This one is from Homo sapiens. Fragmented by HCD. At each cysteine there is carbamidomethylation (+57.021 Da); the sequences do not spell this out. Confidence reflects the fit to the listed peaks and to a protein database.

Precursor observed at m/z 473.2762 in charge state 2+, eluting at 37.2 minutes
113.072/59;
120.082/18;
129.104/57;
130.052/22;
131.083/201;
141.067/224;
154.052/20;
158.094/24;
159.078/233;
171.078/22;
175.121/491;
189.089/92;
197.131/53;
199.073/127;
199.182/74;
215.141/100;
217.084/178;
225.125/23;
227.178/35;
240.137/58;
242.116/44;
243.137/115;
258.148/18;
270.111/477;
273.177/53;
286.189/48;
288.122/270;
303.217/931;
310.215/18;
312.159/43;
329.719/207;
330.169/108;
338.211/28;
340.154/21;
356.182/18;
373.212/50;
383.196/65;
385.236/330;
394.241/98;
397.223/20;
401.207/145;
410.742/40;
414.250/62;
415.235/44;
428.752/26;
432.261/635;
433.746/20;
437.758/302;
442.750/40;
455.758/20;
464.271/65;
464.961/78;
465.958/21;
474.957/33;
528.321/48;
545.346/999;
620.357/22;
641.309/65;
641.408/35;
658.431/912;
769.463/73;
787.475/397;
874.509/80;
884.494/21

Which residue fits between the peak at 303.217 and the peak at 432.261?
With a residue mass of 129.043, glutamate (E) matches the gap of 129.044.

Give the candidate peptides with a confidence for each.
ASELIEKR (99%)

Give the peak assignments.
y1 (175.121) | y2 (303.217) | y3 (432.261) | y4 (545.346) | y4^2+ (273.177) | y5 (658.431) | y5^2+ (329.719) | y6 (787.475) | y6^2+ (394.241) | y7 (874.509) | y7^2+ (437.758) | b2 (159.078) | b3 (288.122) | b4 (401.207) | y1-NH3 (158.094) | y2-NH3 (286.189) | y3-H2O (414.250) | y3-NH3 (415.235) | y4-NH3 (528.321) | y5-NH3 (641.408) | y6-H2O (769.463) | y6-H2O^2+ (385.236) | y7-H2O^2+ (428.752) | b2-H2O (141.067) | b3-H2O (270.111) | b4-H2O (383.196) | a2 (131.083) | a4 (373.212) | p-H2O^2+ (464.271) | int. SE-CO (189.089) | int. SE-H2O (199.073) | int. LI-CO (199.182) | int. EL-CO (215.141) | int. SE (217.084) | int. EL-H2O (225.125) | int. LI (227.178) | int. EK-H2O (240.137) | int. EL (243.137) | int. EK (258.148) | int. SEL-H2O (312.159) | int. SEL (330.169)